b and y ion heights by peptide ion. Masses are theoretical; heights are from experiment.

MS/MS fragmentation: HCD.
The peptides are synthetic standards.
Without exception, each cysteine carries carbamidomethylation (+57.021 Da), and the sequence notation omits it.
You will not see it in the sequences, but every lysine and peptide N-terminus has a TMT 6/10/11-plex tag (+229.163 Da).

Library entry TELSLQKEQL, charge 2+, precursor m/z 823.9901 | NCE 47
132.102, 0.02 [y1]
331.218, 0.48 [b1]
460.260, 1.00 [b2]
573.345, 0.40 [b3]
629.892, 0.01 [b7²⁺]
660.377, 0.52 [b4]
694.414, 0.02 [b8²⁺]
746.461, 0.11 [y4]
773.461, 0.12 [b5]
874.520, 0.06 [y5]
901.519, 0.11 [b6]
987.604, 0.01 [y6]
1074.636, 0.02 [y7]

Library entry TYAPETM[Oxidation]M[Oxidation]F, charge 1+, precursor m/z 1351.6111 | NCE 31
313.122, 0.04 [y2]
331.218, 0.18 [b1]
460.157, 0.03 [y3]
494.281, 0.48 [b2]
561.205, 0.03 [y4]
565.318, 1.00 [b3]
662.371, 0.04 [b4]
787.300, 0.12 [y6]
791.414, 0.33 [b5]
858.337, 0.02 [y7]
892.461, 0.28 [b6]
1039.497, 0.07 [b7]

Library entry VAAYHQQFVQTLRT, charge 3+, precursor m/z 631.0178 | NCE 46
276.167, 0.02 [y2]
329.239, 0.23 [b1]
386.221, 0.06 [b5²⁺]
389.251, 0.05 [y3]
400.276, 0.52 [b2]
450.250, 0.10 [b6²⁺]
471.313, 1.00 [b3]
490.298, 0.04 [y4]
514.280, 0.05 [b7²⁺]
587.814, 0.01 [b8²⁺]
618.357, 0.07 [y5]
634.376, 0.55 [b4]
717.425, 0.06 [y6]
771.435, 0.05 [b5]
864.494, 0.05 [y7]
899.494, 0.01 [b6]
992.552, 0.04 [y8]
1120.611, 0.02 [y9]

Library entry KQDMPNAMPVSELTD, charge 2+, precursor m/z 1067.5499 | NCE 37
235.092, 0.07 [y2]
348.177, 0.01 [y3]
587.428, 0.14 [b1]
622.347, 1.00 [b7²⁺]
687.867, 0.58 [b8²⁺]
715.487, 0.06 [b2]
736.394, 0.05 [b9²⁺]
760.372, 0.04 [y7]
785.928, 0.07 [b10²⁺]
830.514, 0.49 [b3]
893.965, 0.03 [b12²⁺]
961.554, 0.19 [b4]
1172.650, 0.13 [b6]
1243.687, 0.19 [b7]
1374.727, 0.19 [b8]

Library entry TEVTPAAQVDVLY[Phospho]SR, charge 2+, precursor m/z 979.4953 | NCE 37
175.119, 0.31 [y1]
262.151, 0.12 [y2]
331.218, 0.27 [b1]
460.260, 1.00 [b2]
505.181, 0.12 [y3]
559.329, 0.69 [b3]
618.265, 0.10 [y4]
660.377, 0.79 [b4]
717.333, 0.84 [y5]
828.466, 0.25 [b6]
832.360, 0.18 [y6]
899.504, 0.22 [b7]
931.428, 0.10 [y7]
1027.562, 0.10 [b8]
1126.631, 0.04 [b9]
1130.524, 0.14 [y9]
1201.561, 0.11 [y10]
1241.657, 0.17 [b10]
1298.614, 0.47 [y11]
1340.726, 0.05 [b11]
1399.662, 0.10 [y12]
1498.730, 0.07 [y13]
1783.872, 0.03 [b14]

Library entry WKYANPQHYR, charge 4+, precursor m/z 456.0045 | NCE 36
175.119, 0.48 [y1]
238.124, 0.11 [y3²⁺]
338.182, 0.24 [y2]
350.680, 0.13 [y5²⁺]
387.257, 0.58 [b2²⁺]
416.250, 0.05 [b1]
468.789, 0.46 [b3²⁺]
475.241, 0.65 [y3]
504.308, 0.60 [b4²⁺]
549.633, 0.05 [b9³⁺]
561.329, 1.00 [b5²⁺]
603.300, 0.21 [y4]
609.855, 0.04 [b6²⁺]
673.885, 0.02 [b7²⁺]
700.353, 0.19 [y5]
814.395, 0.03 [y6]
1121.651, 0.01 [b5]

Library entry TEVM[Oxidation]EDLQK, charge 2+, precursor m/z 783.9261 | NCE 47
331.218, 0.49 [b1]
376.276, 0.41 [y1]
460.260, 1.00 [b2]
504.334, 0.18 [y2]
559.329, 0.31 [b3]
617.418, 0.26 [y3]
732.445, 0.07 [y4]
861.488, 0.05 [y5]
950.434, 0.01 [b6]